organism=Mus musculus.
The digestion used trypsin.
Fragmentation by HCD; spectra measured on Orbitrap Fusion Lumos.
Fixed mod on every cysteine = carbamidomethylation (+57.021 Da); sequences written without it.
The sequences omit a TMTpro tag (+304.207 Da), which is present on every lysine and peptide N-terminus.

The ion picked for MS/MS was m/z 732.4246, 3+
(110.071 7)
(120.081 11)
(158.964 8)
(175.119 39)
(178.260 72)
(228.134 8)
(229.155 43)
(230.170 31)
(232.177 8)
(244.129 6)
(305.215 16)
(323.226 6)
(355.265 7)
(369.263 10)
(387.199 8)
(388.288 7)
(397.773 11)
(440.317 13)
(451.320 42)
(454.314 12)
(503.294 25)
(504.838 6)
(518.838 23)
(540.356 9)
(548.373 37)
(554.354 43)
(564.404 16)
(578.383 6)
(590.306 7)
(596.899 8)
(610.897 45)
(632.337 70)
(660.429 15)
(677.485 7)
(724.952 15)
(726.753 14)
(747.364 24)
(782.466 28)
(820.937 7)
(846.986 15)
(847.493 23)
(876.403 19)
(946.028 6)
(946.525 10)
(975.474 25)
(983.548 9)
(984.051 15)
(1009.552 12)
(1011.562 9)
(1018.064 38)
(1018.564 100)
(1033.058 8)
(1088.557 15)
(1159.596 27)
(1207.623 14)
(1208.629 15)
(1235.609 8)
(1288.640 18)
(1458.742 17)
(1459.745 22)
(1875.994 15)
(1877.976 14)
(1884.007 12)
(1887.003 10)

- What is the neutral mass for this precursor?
  It comes to 2194.252 Da, via (m/z − 1.00728) × 3.

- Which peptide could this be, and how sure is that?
  KGLEAIVEDEVTQR (prob. 0.99)

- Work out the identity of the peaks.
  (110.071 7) ?
(120.081 11) ?
(158.964 8) ?
(175.119 39) y_1
(178.260 72) ?
(228.134 8) ?
(229.155 43) ?
(230.170 31) ?
(232.177 8) ?
(244.129 6) ?
(305.215 16) tag ion
(323.226 6) ?
(355.265 7) ?
(369.263 10) b_1^2
(387.199 8) y_3-17
(388.288 7) ?
(397.773 11) b_2^2
(440.317 13) ?
(451.320 42) ?
(454.314 12) b_3^2
(503.294 25) y_4
(504.838 6) ?
(518.838 23) b_4^2
(540.356 9) ?
(548.373 37) ?
(554.354 43) b_5^2
(564.404 16) ?
(578.383 6) ?
(590.306 7) ?
(596.899 8) ?
(610.897 45) b_6^2
(632.337 70) y_5
(660.429 15) b_7^2
(677.485 7) ?
(724.952 15) b_8^2
(726.753 14) precursor-17^3
(747.364 24) y_6
(782.466 28) b_9^2
(820.937 7) ?
(846.986 15) b_10^2
(847.493 23) b_10^2 M+1
(876.403 19) y_7
(946.028 6) ?
(946.525 10) ?
(975.474 25) y_8
(983.548 9) ?
(984.051 15) ?
(1009.552 12) ?
(1011.562 9) ?
(1018.064 38) ?
(1018.564 100) ?
(1033.058 8) ?
(1088.557 15) y_9
(1159.596 27) y_10
(1207.623 14) ?
(1208.629 15) ?
(1235.609 8) ?
(1288.640 18) y_11
(1458.742 17) y_13
(1459.745 22) y_13 M+1
(1875.994 15) ?
(1877.976 14) ?
(1884.007 12) ?
(1887.003 10) ?